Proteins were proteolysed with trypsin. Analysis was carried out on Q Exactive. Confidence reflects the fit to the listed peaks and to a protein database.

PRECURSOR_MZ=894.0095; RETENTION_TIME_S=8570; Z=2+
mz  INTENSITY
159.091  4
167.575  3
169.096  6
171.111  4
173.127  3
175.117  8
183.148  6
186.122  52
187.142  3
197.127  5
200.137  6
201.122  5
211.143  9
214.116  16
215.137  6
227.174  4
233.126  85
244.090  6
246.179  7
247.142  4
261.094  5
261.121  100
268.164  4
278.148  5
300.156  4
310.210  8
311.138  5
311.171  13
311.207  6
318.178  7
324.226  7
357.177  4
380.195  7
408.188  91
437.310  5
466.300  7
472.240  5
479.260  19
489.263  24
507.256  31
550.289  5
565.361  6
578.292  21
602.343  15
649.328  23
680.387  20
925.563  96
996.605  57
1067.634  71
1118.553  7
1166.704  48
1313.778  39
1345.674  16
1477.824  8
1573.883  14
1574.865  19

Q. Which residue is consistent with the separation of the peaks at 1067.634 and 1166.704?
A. The residue matching the gap of 99.070 is valine (V), residue mass 99.068.

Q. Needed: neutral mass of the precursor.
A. The m/z less the proton mass (1.00728), all multiplied by 2, is 1786.004 Da.

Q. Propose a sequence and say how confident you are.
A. NVPYFVAAPLLIQDVK, confident

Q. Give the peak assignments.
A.
246.18,y2
489.26,y4
602.34,y5
925.56,y8
996.61,y9
1067.63,y10
1166.70,y11
1313.78,y12
1573.88,y14
214.12,b2
311.17,b3
472.24,y4-NH3
186.12,a2
169.10,internal AP
171.11,internal VA
183.15,internal PL-CO
197.13,internal VP
211.14,internal PL
227.17,internal LL
233.13,internal PY-CO
244.09,internal QD
247.14,internal FV
261.12,internal PY
311.14,internal YF
318.18,internal FVA
324.23,internal PLL
357.18,internal IQD
408.19,internal PYF
437.31,internal PLLI
507.26,internal VPYF
578.29,internal PYFVA
649.33,internal PYFVAA
680.39,internal PLLIQD

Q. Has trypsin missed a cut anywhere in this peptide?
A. There are none.

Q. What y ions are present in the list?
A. y2, y4, y5, y8, y9, y10, y11, y12 and y14.